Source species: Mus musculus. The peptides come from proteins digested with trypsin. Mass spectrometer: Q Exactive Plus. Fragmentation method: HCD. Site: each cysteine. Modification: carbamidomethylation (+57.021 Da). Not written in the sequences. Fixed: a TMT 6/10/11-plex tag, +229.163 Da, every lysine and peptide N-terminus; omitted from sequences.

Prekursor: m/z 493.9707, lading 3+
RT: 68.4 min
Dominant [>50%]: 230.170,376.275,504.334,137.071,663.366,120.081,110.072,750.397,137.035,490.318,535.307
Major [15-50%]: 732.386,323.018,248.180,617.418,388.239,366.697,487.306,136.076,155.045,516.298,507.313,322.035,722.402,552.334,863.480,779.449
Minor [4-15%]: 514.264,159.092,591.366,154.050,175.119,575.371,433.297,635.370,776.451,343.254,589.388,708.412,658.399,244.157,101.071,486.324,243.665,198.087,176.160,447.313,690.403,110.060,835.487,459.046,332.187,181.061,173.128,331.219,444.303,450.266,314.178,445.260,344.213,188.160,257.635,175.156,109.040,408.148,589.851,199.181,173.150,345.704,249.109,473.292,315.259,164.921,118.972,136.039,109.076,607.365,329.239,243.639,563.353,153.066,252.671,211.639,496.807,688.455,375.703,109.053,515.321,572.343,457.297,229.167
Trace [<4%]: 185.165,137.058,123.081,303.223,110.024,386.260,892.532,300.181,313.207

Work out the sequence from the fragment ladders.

The precursor's neutral mass is 1478.890 Da, given m/z 493.9707 and charge 3+.

Starting from water plus a proton (19.018), the y series reads from the C-terminus:
y1 376.275: +357.257 = K(+229.16)
y2 504.334: +128.059 = Q
y3 617.418: +113.084 = L/I
The whole peptide (MH+) lies 862.48 above the last y ion, matching a gap, left open

The b series is read from the N-terminus and starts from a proton (1.007):
b1 331.219: +330.212 = T with the terminal +229.16
b2 388.239: +57.020 = G
b3 535.307: +147.068 = F
b4 663.366: +128.059 = Q
b5 750.397: +87.031 = S
b6 863.480: +113.083 = L/I
From the final b ion to the full peptide (MH+, water subtracted): 598.41 = a gap, left open

Matched to TGFQSLIQK, 1478.886 Da calc. Caveat: nothing in these steps tells L from I.

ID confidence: highly likely
Peak assignments:
m/z 376.275: y1
m/z 504.334: y2
m/z 252.671: y2²⁺
m/z 617.418: y3
m/z 331.219: b1
m/z 388.239: b2
m/z 535.307: b3
m/z 663.366: b4
m/z 750.397: b5
m/z 863.480: b6
m/z 486.324: y2-H2O
m/z 487.306: y2-NH3
m/z 244.157: y2-NH3²⁺
m/z 732.386: b5-H2O
m/z 303.223: a1
m/z 507.313: a3
m/z 635.370: a4
m/z 722.402: a5
m/z 835.487: a6
m/z 101.071: immonium Q
m/z 120.081: immonium F
m/z 230.170: whole tag